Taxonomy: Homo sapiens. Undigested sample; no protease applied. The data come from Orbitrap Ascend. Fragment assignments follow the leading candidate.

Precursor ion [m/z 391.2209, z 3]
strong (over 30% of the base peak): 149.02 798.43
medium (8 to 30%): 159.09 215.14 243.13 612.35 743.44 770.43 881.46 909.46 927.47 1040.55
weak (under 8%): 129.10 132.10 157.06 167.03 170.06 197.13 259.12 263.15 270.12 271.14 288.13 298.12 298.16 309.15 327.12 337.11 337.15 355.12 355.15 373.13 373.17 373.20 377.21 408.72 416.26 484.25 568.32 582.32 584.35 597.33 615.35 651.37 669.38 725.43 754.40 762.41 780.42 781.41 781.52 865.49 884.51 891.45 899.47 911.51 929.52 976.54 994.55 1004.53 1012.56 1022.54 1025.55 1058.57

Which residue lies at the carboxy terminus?
Leucine or isoleucine, written L/I.

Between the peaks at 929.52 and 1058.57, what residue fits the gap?
Gap: 129.05 | Match: glutamate (E) | Residue mass: 129.04

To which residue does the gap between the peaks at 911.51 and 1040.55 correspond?
The gap comes to 129.04. The residue that fits is glutamate (E), residue mass 129.04.

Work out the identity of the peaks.
y1	132.10
y5	615.35
y6	743.44
y7	929.52
y8	1058.57
b2	243.13
b7	911.51
b8	1040.55
y5-H2O	597.33
y6-H2O	725.43
b8-H2O	1022.54
a2	215.14
a8	1012.56
int(RPTE)	484.25
immonium W	159.09

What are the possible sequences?
IEWKRPTEI
Estimated confidence: almost certain, 99%
Next best: none

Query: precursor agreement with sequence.
Since the calculated m/z is 391.2205, the error works out to +1.0 ppm.